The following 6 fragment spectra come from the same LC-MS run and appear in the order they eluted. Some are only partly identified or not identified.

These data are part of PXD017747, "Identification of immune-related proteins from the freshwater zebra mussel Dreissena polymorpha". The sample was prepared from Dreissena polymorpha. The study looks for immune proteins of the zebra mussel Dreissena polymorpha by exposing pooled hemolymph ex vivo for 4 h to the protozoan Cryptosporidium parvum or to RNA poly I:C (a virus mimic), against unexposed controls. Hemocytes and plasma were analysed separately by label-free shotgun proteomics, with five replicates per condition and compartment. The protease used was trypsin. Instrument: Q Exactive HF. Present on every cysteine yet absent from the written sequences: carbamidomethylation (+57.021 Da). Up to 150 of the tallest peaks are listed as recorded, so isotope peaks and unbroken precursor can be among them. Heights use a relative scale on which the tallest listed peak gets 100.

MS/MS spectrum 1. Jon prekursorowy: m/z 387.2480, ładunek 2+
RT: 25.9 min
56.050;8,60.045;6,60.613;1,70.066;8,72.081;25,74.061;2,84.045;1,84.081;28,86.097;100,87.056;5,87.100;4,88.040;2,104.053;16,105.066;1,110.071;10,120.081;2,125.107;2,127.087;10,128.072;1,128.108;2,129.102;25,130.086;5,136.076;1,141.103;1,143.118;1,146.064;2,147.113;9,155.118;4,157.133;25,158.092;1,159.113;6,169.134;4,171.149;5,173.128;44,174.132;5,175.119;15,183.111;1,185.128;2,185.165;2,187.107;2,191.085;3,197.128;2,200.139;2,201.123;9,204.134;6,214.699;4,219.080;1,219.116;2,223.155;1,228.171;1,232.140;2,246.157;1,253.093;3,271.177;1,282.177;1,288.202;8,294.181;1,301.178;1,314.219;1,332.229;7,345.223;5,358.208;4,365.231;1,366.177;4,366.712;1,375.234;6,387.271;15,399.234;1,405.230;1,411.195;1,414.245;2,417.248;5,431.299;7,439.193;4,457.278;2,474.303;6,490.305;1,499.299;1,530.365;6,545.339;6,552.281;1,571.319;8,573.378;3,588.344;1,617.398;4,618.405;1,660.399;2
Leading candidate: LSVVK(carb)GK
P(correct): 75%
Ions assigned:
* 147.113 = y1
* 204.134 = y2
* 375.234 = y3
* 474.303 = y4
* 660.399 = y6
* 201.123 = b2
* 129.102 = y1-H2O
* 130.086 = y1-NH3
* 187.107 = y2-NH3
* 358.208 = y3-NH3
* 457.278 = y4-NH3
* 183.111 = b2-H2O
* 173.128 = a2
* 271.177 = internal VK(carb)
* 60.045 = imm S
* 72.081 = imm V
* 84.081 = imm K-NH3
* 86.097 = imm L/I
* 87.100 = imm L/I isotope
* 174.132 = a2 isotope

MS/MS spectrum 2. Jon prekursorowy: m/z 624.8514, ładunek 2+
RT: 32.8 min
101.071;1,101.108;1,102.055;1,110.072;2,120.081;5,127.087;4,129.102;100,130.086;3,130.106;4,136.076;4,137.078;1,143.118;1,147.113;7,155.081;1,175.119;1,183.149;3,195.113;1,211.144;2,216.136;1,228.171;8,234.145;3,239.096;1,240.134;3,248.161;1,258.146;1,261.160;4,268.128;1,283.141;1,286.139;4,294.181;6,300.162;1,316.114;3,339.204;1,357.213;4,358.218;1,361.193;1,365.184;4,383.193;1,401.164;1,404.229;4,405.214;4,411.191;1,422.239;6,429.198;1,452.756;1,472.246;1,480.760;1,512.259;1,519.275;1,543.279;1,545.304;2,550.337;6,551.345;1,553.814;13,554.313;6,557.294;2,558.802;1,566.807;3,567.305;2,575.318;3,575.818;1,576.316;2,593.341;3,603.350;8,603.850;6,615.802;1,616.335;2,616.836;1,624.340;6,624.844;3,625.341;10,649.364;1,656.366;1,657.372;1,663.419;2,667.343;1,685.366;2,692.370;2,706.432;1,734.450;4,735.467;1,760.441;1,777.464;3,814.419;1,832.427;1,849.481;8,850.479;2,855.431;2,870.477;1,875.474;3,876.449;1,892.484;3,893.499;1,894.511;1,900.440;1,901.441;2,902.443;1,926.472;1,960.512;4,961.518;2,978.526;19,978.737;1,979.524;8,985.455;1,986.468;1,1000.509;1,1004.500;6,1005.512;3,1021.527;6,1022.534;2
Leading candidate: VKEDAIK(carb)QFK
P(correct): 90%
Calculated monoisotopic mass: 1247.6874 Da
Intensity explained: 53%
Protein: Myosin motor domain-containing protein (DPMN_026642, A0A9D4RDQ0)
Ions assigned:
* 147.113 = y1
* 294.181 = y2
* 422.239 = y3
* 593.341 = y4
* 706.432 = y5
* 777.464 = y6
* 892.484 = y7
* 1021.527 = y8
* 575.318 = y9++
* 228.171 = b2
* 357.213 = b3
* 472.246 = b4
* 543.279 = b5
* 656.366 = b6
* 129.102 = y1-H2O
* 130.086 = y1-NH3
* 404.229 = y3-H2O
* 405.214 = y3-NH3
* 760.441 = y6-NH3
* 875.474 = y7-NH3
* 1004.500 = y8-NH3
* 566.807 = y9-NH3++
* 211.144 = b2-NH3
* 339.204 = b3-H2O
* 616.335 = precursor-NH3++
* 316.114 = internal EDA
* 429.198 = internal EDAI
* 101.071 = imm Q
* 101.108 = imm K
* 102.055 = imm E
* 120.081 = imm F
* 130.106 = y1-H2O isotope
* 358.218 = b3 isotope
* 567.305 = y9-NH3++ isotope
* 575.818 = y9++ isotope
* 616.836 = precursor-NH3++ isotope
* 657.372 = b6 isotope
* 1005.512 = y8-NH3 isotope
* 1022.534 = y8 isotope

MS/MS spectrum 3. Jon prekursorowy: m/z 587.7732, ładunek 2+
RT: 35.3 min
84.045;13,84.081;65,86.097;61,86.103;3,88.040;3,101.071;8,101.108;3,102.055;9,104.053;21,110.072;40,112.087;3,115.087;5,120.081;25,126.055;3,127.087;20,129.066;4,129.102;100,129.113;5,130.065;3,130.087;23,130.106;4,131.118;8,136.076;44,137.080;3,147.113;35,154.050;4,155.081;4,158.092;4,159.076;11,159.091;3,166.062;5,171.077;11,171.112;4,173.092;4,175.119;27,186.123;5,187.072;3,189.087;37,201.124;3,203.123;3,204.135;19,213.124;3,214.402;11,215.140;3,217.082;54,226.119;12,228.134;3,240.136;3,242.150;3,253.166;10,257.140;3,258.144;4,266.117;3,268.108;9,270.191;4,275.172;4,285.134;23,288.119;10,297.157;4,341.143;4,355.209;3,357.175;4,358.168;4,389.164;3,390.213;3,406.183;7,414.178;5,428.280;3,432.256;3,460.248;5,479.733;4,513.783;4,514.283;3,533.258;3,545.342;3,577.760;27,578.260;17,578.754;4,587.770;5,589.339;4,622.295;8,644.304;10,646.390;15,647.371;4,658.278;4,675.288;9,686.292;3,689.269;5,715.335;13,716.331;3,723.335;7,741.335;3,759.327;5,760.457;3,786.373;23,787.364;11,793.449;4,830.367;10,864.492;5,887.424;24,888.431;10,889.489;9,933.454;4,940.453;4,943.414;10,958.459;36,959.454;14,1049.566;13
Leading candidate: SEATAAAEFAGK + a sodium ion in place of a proton (+21.982 Da) (site open)
P(correct): 90%
Protein: phosphoenolpyruvate carboxykinase (GTP) (DPMN_174514, A0A9D4E6I1)
Ions assigned:
* 147.113 = y1
* 204.135 = y2
* 275.172 = y3
* 644.304 = y6
* 715.335 = y7
* 358.168 = y7++
* 786.373 = y8
* 887.424 = y9
* 958.459 = y10
* 479.733 = y10++
* 217.082 = b2
* 288.119 = b3
* 389.164 = b4
* 129.102 = y1-H2O
* 130.087 = y1-NH3
* 186.123 = y2-H2O
* 258.144 = y3-NH3
* 940.453 = y10-H2O
* 189.087 = a2
* 587.770 = precursor++
* 84.045 = imm E-H2O
* 84.081 = imm K-NH3
* 101.108 = imm K
* 102.055 = imm E
* 120.081 = imm F
* 888.431 = y9 isotope

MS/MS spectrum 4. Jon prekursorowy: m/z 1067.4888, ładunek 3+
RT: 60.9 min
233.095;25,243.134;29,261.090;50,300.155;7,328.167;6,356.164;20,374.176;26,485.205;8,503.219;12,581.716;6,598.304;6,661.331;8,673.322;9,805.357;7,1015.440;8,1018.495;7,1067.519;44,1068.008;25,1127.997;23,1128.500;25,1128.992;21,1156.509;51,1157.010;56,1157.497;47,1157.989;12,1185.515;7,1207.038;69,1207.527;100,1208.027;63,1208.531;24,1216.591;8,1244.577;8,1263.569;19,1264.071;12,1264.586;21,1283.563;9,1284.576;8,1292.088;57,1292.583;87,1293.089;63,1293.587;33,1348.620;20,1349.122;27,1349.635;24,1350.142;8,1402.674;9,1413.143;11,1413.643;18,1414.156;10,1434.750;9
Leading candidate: EMIELGITGPEAHEM(ox)CRPEEVEGEAVNR selected as M+2
P(correct): 65%
Lower-ranked matches: EMIELGITGPEAHEMCRP(ox)EEVEGEAVNR selected as M+2 (20%)
Protein: dihydropyrimidinase (DPMN_006551, A0A9D4MVN4)
Ions assigned under the best match:
* 1127.997 = y19++
* 1156.509 = y20++
* 1207.038 = y21++
* 1263.569 = y22++
* 1292.088 = y23++
* 1348.620 = y24++
* 1413.143 = y25++
* 261.090 = b2
* 374.176 = b3
* 503.219 = b4
* 673.322 = b6
* 1283.563 = y23-NH3++
* 356.164 = b3-H2O
* 485.205 = b4-H2O
* 233.095 = a2
* 243.134 = internal IE
* 300.155 = internal ELG
* 1128.500 = y19++ isotope
* 1157.010 = y20++ isotope
* 1264.071 = y22++ isotope
* 1292.583 = y23++ isotope
* 1293.089 = y23++ 2nd isotope
* 1293.587 = y23++ 3rd isotope
* 1349.122 = y24++ isotope
* 1349.635 = y24++ 2nd isotope
* 1350.142 = y24++ 3rd isotope
* 1413.643 = y25++ isotope
* 1414.156 = y25++ 2nd isotope

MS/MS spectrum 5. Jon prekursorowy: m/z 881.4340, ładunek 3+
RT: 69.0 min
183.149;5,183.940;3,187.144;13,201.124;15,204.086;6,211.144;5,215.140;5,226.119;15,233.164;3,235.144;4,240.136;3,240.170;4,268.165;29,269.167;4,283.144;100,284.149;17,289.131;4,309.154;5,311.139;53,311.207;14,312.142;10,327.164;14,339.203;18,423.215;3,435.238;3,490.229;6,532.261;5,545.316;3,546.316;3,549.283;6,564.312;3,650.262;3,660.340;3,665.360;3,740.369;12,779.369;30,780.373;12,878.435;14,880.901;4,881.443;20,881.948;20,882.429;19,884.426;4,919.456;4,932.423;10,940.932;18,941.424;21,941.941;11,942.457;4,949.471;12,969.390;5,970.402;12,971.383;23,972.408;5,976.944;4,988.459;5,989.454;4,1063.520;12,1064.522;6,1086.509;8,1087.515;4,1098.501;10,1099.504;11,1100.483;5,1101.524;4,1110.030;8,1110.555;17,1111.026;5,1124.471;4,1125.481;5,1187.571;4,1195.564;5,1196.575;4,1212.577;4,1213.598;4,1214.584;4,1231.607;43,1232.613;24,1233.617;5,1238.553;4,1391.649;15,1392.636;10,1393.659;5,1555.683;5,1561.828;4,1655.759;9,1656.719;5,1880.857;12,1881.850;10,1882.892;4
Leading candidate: FYLPGLAPQTYCPANAVTENCKK
P(correct): 99%
Calculated monoisotopic mass: 2641.2669 Da
Intensity explained: 61%
Protein: Transmembrane 9 superfamily member (DPMN_138127, A0A9D4JH00)
Ions assigned:
* 435.238 = y3
* 549.283 = y4
* 779.369 = y6
* 878.435 = y7
* 949.471 = y8
* 1063.520 = y9
* 532.261 = y9++
* 1231.607 = y11
* 1391.649 = y12
* 1655.759 = y14
* 1880.857 = y16
* 940.932 = y16++
* 1110.030 = y20++
* 311.139 = b2
* 1213.598 = y11-H2O
* 1214.584 = y11-NH3
* 932.423 = y16-NH3++
* 1101.524 = y20-NH3++
* 1393.659 = b12-H2O
* 283.144 = a2
* 183.149 = internal LP-CO
* 201.124 = internal VT
* 211.144 = internal LP
* 226.119 = internal PQ
* 268.165 = internal LPG
* 289.131 = internal CK
* 309.154 = internal PQT-H2O
* 327.164 = internal PQT
* 339.203 = internal PGLA
* 490.229 = internal PQTY
* 564.312 = internal PGLAPQ
* 650.262 = internal PQTYC
* 269.167 = internal LPG isotope
* 284.149 = a2 isotope
* 312.142 = b2 isotope
* 780.373 = y6 isotope
* 1064.522 = y9 isotope
* 1232.613 = y11 isotope
* 1233.617 = y11 2nd isotope
* 1881.850 = y16 isotope

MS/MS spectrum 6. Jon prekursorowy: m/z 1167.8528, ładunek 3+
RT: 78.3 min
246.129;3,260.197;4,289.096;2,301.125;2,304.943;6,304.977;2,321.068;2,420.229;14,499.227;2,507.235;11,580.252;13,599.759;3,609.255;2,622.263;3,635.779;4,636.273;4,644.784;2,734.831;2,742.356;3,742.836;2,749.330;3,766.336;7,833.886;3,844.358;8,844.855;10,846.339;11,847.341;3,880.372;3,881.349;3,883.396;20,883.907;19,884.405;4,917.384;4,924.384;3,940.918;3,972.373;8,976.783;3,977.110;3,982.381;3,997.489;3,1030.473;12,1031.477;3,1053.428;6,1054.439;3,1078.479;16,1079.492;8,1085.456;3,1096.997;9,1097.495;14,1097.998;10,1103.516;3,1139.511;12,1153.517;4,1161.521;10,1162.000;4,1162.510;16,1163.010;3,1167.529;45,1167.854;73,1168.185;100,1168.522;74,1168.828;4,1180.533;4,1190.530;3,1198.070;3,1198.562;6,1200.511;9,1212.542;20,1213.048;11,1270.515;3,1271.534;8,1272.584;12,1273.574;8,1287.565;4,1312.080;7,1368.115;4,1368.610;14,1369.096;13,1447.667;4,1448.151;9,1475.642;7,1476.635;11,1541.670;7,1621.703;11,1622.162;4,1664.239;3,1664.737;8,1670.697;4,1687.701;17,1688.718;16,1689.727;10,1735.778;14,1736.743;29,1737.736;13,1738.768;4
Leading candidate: unknown